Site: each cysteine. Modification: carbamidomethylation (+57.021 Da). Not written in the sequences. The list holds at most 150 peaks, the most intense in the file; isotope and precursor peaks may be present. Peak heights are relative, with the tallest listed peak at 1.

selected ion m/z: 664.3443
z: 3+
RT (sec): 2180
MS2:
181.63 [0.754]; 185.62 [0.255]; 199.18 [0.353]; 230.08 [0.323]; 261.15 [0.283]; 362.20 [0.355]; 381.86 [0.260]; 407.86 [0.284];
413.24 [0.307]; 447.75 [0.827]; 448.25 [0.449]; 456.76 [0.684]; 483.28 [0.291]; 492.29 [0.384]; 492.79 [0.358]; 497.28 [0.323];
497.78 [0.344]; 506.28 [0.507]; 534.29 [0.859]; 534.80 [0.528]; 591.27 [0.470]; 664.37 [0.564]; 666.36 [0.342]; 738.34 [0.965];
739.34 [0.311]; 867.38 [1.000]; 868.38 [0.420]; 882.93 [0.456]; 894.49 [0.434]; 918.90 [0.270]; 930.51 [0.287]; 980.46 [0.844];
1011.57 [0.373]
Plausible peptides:
1) LIGHHGPISVLEFNDTNK (high)
Calculated mass: 1990.0272 Da; Precursor error: -8.1 ppm; Cleavages seen: 9 of 17; Order taken from the database: G3-I8, N14-D15, N17-K18
Fragment matches: 867.38 (y_7); 738.34 (y_6); 980.46 (y_8); 447.75 (b_9-18^2+); 456.76 (b_9^2+); 506.28 (b_10^2+); 591.27 (y_5); 882.93 (y_16^2+); 448.25 (b_9-18^2+ 13C); 894.49 (b_9-18); 868.38 (y_7 13C); 1011.57 (b_10); 362.20 (y_3); 199.18 (a_2); 497.78 (b_10-18^2+ 13C); 497.28 (b_10-18^2+); 230.08 (ND internal); 739.34 (y_6 13C); 413.24 (b_8^2+); 261.15 (y_2)

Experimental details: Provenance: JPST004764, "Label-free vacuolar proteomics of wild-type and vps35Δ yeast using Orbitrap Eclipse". The material is from Saccharomyces cerevisiae. The sample: strain: BY4741; material: isolated vacuoles; genotype: vps35 deletion; time: stationary phase. Proteolysis: trypsin. These are HCD spectra acquired on Orbitrap Eclipse.